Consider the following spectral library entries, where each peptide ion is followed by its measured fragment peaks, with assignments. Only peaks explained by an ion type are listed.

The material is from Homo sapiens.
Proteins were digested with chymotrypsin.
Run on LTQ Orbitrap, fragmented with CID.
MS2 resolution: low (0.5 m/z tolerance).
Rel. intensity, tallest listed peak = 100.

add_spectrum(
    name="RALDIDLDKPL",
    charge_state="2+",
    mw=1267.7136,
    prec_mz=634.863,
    mz=np.array([1040.57, 913.54, 912.54, 894.37, 814.56, 813.47, 795.44, 701.46, 700.30, 685.48, 684.37, 682.44, 586.25, 585.30, 570.38, 569.41, 567.42, 521.03, 472.32, 457.40, 456.29, 438.27, 357.32, 341.32, 339.29, 228.11]),
    abundance=np.array([3, 32, 86, 2, 30, 86, 6, 6, 25, 8, 31, 3, 3, 19, 23, 100, 3, 51, 5, 10, 65, 14, 5, 2, 5, 4]),
    ion=["b9", "b8 M+1", "b8", "b8-H2O", "y7 M+1", "y7", "y7-H2O", "y6 M+1", "y6", "b6 M+1", "b6", "y6-H2O", "y5 M+1", "y5", "b5 M+1", "b5", "y5-H2O", "b9(2+) or y9(2+)", "y4", "b4 M+1", "b4", "b4-H2O", "y3", "b3", "y3-H2O", "b2"]
)
Match confidence: 99%

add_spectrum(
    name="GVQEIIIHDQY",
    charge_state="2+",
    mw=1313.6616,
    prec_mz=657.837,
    mz=np.array([1134.56, 1133.47, 1030.33, 1005.48, 891.54, 890.43, 789.39, 788.43, 772.19, 771.30, 754.45, 753.29, 675.21, 622.30, 579.77, 567.36, 563.18, 562.18, 527.17]),
    abundance=np.array([19, 53, 19, 25, 18, 82, 14, 65, 11, 20, 12, 66, 28, 35, 35, 100, 14, 70, 64]),
    ion=["b10 M+1", "b10", "y8", "b9", "b8 M+1", "b8", "y6 M+1", "y6", "y6-NH3 M+1", "y6-NH3", "b7 M+1", "b7", "y5", "b6-H2O", "y9(2+)", "b10(2+)", "y4 M+1", "y4", "b5"]
)
Match confidence: 99%